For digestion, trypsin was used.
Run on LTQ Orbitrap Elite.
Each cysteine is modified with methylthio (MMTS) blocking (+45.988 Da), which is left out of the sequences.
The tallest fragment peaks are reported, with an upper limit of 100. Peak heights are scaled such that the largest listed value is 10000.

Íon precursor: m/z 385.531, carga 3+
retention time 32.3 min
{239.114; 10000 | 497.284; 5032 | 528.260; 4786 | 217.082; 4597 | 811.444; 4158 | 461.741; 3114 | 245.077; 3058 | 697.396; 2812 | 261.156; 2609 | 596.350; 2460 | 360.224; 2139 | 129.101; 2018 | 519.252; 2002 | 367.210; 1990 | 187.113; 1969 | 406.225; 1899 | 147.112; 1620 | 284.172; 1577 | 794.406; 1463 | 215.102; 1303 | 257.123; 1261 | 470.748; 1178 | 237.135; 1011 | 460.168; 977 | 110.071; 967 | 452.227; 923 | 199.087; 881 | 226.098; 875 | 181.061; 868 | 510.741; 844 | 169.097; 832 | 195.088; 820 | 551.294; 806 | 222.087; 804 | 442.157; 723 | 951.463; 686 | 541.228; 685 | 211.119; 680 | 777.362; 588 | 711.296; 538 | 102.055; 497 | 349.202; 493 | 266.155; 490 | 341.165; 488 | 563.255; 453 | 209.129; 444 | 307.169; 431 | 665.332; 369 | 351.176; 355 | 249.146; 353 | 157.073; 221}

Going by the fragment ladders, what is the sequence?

Charge 3+ and m/z 385.531 put the neutral mass of the precursor at 1153.571 Da.

Here is the y series, read from the C-terminus and starting from water plus a proton (19.018):
y1 147.112: +128.094 = K
y2 261.156: +114.044 = N
y3 360.224: +99.068 = V
y4 497.284: +137.060 = H
y5 596.350: +99.066 = V
y6 697.396: +101.046 = T
y7 811.444: +114.048 = N
Gap between the last y ion and the whole peptide (MH+): 343.13 = a gap, left open

Sequence with mass gaps: <gap 343.13>NTVHVNK.

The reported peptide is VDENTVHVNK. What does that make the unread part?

- VDE: calculated 343.138, observed 343.13
Calculated mass 1153.573 Da; observed 1153.571 Da.

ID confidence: 99%
Annotation: 102.055 imm. E, 110.071 imm. H, 129.101 y1-18, 147.112 y1, 215.102 b2, 217.082 DE-28 internal, 237.135 VH internal, 245.077 DE internal, 249.146 y4(2+), 261.156 y2, 349.202 y6(2+), 351.176 HVN internal, 360.224 y3, 406.225 y7(2+), 452.227 NTVH internal, 460.168 DENT internal, 461.741 y8-18(2+), 470.748 y8(2+), 497.284 y4, 519.252 y9-18(2+), 528.260 y9(2+), 541.228 b5-18, 596.350 y5, 697.396 y6, 777.362 b7-18, 794.406 y7-17, 811.444 y7